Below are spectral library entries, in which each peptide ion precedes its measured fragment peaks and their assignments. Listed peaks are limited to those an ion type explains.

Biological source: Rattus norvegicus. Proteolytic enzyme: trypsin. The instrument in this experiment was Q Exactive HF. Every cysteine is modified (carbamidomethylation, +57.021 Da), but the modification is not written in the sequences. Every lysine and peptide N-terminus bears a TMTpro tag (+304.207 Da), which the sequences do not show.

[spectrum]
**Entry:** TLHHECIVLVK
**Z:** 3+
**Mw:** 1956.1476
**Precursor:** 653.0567
m/z        rel. int.  annotation
--------------------------------
110.071    100        imm. H
305.214    24         cleaved tag
406.262    14         b1
451.320    89         y1
461.757    16         b5++
519.346    28         b2
550.389    42         y2
628.410    27         a3
656.405    86         b3
663.473    50         y3
762.541    36         y4
How sure: 99%

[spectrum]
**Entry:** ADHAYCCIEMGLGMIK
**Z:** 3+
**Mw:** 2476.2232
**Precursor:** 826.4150
m/z        rel. int.  annotation
--------------------------------
110.071    71         imm. H
136.076    40         imm. Y
305.215    26         cleaved tag
451.320    74         y1
491.279    27         b2
564.404    34         y2
600.342    15         a3
628.338    80         b3
699.375    100        b4
752.467    52         y4
834.444    19         a5
862.438    59         b5
922.573    23         y6
994.474    27         a6
1022.469   57         b6
1154.505   48         a7
1182.500   56         b7
1267.589   22         a8
1295.583   20         b8
1424.627   66         b9
1612.690   15         b11
How sure: 99%

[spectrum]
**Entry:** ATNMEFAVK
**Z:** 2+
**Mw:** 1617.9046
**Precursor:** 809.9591
m/z        rel. int.  annotation
--------------------------------
305.215    21         cleaved tag
376.252    17         b1
451.320    49         y1
550.389    15         y2
591.343    15         b3
621.426    17         y3
768.494    18         y4
851.426    33         b5
998.495    30         b6
1069.532   36         b7
1168.600   27         b8
1618.907   100        precursor
How sure: 99%

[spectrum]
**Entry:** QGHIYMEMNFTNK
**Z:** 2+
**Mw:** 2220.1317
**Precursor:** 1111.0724
m/z        rel. int.  annotation
--------------------------------
305.214    16         cleaved tag
433.273    24         b1
451.320    21         y1
490.294    12         b2
565.362    17         y2
599.358    22         a3
627.353    60         b3
666.410    18         y3
712.442    16         a4
740.438    41         b4
813.478    13         y4
875.505    7          a5
903.500    32         b5
927.521    14         y5
1034.541   18         b6
1058.563   15         y6
1102.568   7          precursor-NH3++
1163.585   30         b7
1187.604   12         y7
1294.626   11         b8
1318.645   14         y8
1408.665   18         b9
1464.691   5          y9-NH3
1481.709   27         y9
1555.734   10         b10
1594.795   9          y10
1788.860   10         y12
2221.142   100        precursor
How sure: 99%